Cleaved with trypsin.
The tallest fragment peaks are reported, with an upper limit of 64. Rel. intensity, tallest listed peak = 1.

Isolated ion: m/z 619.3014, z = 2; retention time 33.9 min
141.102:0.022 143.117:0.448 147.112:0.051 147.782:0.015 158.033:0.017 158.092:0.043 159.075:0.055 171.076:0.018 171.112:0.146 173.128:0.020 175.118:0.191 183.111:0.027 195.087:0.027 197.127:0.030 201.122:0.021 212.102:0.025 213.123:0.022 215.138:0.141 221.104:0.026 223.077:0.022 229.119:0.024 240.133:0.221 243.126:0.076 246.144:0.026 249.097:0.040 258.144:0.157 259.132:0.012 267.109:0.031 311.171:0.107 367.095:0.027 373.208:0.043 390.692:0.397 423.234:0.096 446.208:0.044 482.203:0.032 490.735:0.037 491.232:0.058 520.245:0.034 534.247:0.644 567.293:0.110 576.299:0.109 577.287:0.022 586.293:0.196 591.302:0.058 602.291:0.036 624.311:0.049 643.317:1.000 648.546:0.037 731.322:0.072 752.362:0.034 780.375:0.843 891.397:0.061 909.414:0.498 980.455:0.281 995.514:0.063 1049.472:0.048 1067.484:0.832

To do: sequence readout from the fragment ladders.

In neutral form, the 2+ precursor at m/z 619.3014 has a mass of 1236.588 Da.

From a start of water plus a proton (19.018), the y ions read from the C-terminal end:
y1 175.118: +156.100 = R
y3 423.234: +248.116 = a gap (could be F + T, in either order)
y4 586.293: +163.059 = Y
y5 643.317: +57.024 = G
y6 780.375: +137.058 = H
y7 909.414: +129.039 = E
y8 980.455: +71.041 = A
y9 1067.484: +87.029 = S
The gap from the last y ion to the whole peptide (MH+) is 170.11, which corresponds to a gap (could be A + V, or G + L/I, in either order)

We read the b series from the N-terminus, starting from a proton (1.007):
b2 171.112: +170.105 = a gap (could be A + V, or G + L/I, in either order)
b3 258.144: +87.032 = S

Combined: {170.105}SAEHGY{248.116}R. These steps give only the mass of each gap.

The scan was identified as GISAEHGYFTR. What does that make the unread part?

GI accounts for the 170.105 gap (calc. 170.106).
FT accounts for the 248.116 gap (calc. 248.116).
Peptide mass: 1236.589 Da (calculated).

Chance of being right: 0.99
Peak assignments: a2 (143.117) | y1-NH3 (158.092) | internal SA (159.075) | b2 (171.112) | internal IS-CO (173.128) | y1 (175.118) | internal IS-H2O (183.111) | internal HG (195.087) | internal IS (201.122) | b3-H2O (240.133) | internal EH-H2O (249.097) | b3 (258.144) | internal EH (267.109) | b4-H2O (311.171) | y6²⁺ (390.692) | y3 (423.234) | y7-H2O²⁺ (446.208) | y8²⁺ (490.735) | y9²⁺ (534.247) | y4 (586.293) | y5 (643.317) | y6 (780.375) | y7 (909.414) | y8 (980.455) | y9-H2O (1049.472) | y9 (1067.484)